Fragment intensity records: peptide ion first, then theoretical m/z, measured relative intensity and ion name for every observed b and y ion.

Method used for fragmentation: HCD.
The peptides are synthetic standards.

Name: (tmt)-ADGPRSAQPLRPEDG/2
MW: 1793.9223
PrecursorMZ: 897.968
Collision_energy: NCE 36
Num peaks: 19
301.207 2 b1
416.234 15 b2
417.162 6 y4
473.256 2 b3
555.299 2 b9++
573.263 2 y5
611.841 3 b10++
661.844 4 y12++
689.891 11 b11++
690.355 100 y13++
738.418 1 b12++
747.868 2 y14++
783.400 5 y7
802.939 7 b13++
860.452 41 b14++
982.495 2 y9
1012.537 3 b8
1069.527 3 y10
1379.703 2 y13

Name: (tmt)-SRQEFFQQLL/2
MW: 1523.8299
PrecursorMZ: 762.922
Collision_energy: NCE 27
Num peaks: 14
132.102 2 y1
245.186 5 y2
373.245 3 y3
473.303 2 b2
501.303 1 y4
512.774 4 b6++
576.804 11 b7++
640.833 82 b8++
648.372 1 y5
697.375 100 b9++
877.473 3 b5
1024.541 5 b6
1152.600 6 b7
1280.658 6 b8

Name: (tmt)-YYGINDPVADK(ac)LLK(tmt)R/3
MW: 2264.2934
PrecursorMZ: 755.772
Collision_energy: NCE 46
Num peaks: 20
175.119 70 y1
379.776 3 y4++
393.234 100 b1
464.829 34 y5++
522.342 2 y6++
532.377 6 y2
556.297 42 b2
557.861 2 y7++
613.318 96 b3
645.461 6 y3
655.922 15 y9++
726.402 29 b4
758.545 6 y4
840.445 14 b5
928.651 21 y5
955.472 42 b6
1043.677 6 y6
1114.715 10 y7
1213.783 2 y8
1310.836 13 y9

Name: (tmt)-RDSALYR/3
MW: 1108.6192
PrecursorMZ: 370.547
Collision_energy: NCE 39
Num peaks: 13
175.119 100 y1
193.639 23 b1++
251.153 53 b2++
294.669 22 b3++
330.187 23 b4++
338.182 72 y2
386.729 33 b5++
451.266 57 y3
468.261 12 b6++
522.303 25 y4
609.336 29 y5
659.367 11 b4
724.362 17 y6

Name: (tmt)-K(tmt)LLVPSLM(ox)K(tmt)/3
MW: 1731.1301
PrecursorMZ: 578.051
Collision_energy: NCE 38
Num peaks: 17
294.218 6 b1++
318.701 1 y3++
350.760 26 b2++
376.276 9 y1
407.302 100 b3++
410.744 10 y5++
456.836 61 b4++
523.311 5 y2
548.878 7 b6++
587.428 4 b1
605.420 2 b7++
636.395 2 y3
700.512 4 b2
723.427 3 y4
813.596 9 b3
820.480 10 y5
912.665 8 b4

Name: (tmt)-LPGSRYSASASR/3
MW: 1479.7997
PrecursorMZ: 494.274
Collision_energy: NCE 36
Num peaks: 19
175.119 87 y1
262.151 5 y2
333.188 7 y3
343.254 69 b1
370.734 27 b5++
420.220 27 y4
449.230 3 y8++
452.266 4 b6++
491.257 23 y5
495.782 6 b7++
497.328 17 b3
531.301 9 b8++
569.784 100 y11++
574.817 31 b9++
578.289 46 y6
584.361 15 b4
610.335 25 b10++
653.851 28 b11++
741.353 44 y7

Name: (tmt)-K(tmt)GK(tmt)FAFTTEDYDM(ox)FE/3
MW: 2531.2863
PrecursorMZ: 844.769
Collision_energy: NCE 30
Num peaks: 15
148.060 12 y1
295.129 50 y2
442.164 7 y3
501.357 7 b3++
574.892 5 b4++
587.428 2 b1
610.410 12 b5++
683.944 17 b6++
734.468 14 b7++
784.992 12 b8++
849.513 29 b9++
907.027 74 b10++
988.558 21 b11++
1046.072 100 b12++
1119.590 26 b13++

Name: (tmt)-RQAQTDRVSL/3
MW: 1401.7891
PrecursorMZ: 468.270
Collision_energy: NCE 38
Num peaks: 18
132.102 28 y1
193.639 16 b1++
219.134 36 y2
257.669 12 b2++
293.187 8 b3++
357.216 13 b4++
386.271 20 b1
407.740 12 b5++
465.254 100 b6++
474.303 24 y4
543.304 3 b7++
585.367 13 b3
589.330 20 y5
690.378 45 y6
818.437 13 y7
889.474 9 y8
929.500 3 b6
1017.532 5 y9

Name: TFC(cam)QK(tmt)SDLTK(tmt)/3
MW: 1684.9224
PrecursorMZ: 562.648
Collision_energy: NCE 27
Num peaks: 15
249.123 23 b2
376.276 29 y1
409.154 8 b3
447.739 24 b5++
477.323 67 y2
491.255 6 b6++
548.768 19 b7++
575.366 46 y6++
590.407 43 y3
605.310 11 b8++
639.395 49 y7++
655.834 3 b9++
705.434 19 y4
719.410 100 y8++
792.466 38 y5

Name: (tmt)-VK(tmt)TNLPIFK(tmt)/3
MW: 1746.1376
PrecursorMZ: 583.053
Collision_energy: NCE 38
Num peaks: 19
329.239 6 b1
343.752 5 b2++
367.244 8 y4++
376.276 21 y1
394.276 8 b3++
451.297 100 b4++
507.839 65 b5++
523.344 46 y2
556.366 8 b6++
612.908 14 b7++
636.428 13 y3
686.442 3 b8++
709.960 6 y8++
733.481 59 y4
846.565 3 y5
901.587 8 b4
960.608 2 y6
1014.671 6 b5
1061.656 2 y7